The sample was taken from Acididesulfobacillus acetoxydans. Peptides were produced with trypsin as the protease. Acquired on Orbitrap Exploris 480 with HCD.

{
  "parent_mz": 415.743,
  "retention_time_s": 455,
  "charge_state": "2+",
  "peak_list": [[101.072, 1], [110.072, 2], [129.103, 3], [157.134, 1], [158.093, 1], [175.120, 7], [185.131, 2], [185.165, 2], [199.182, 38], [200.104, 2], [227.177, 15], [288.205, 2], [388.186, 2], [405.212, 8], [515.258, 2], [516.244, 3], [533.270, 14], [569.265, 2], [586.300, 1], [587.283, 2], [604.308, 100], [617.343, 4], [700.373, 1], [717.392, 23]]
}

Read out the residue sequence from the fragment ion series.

The precursor sits at m/z 415.743 with charge 2+, so the neutral mass is 829.471 Da.

y series, C-terminal end first, starting from the mass of water plus a proton (19.018):
y1 175.120: +156.102 = R
y3 405.212: +230.092 = tentatively E + T, or M + V, order unknown
y4 533.270: +128.058 = Q
y5 604.308: +71.038 = A
y6 717.392: +113.084 = L/I
From: last y ion; to: whole peptide (MH+); difference: 113.09 = L/I

Result: LLAQ(230.092 Da)R, incomplete where a mass is shown. L is written for L/I.

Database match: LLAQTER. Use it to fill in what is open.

- TE: calculated 230.090, observed 230.092
Its calculated mass is 829.466 Da, and the precursor gives 829.471.

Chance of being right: 99%
Fragment assignments: imm(Q) (101.072), internal LA-CO (157.134), y1-NH3 (158.093), y1 (175.120), internal LA (185.131), a2 (199.182), internal AQ (200.104), b2 (227.177), y3-NH3 (388.186), y3 (405.212), y4-H2O (515.258), y4-NH3 (516.244), y4 (533.270), y5-H2O (586.300), y5-NH3 (587.283), y5 (604.308), y6-NH3 (700.373), y6 (717.392)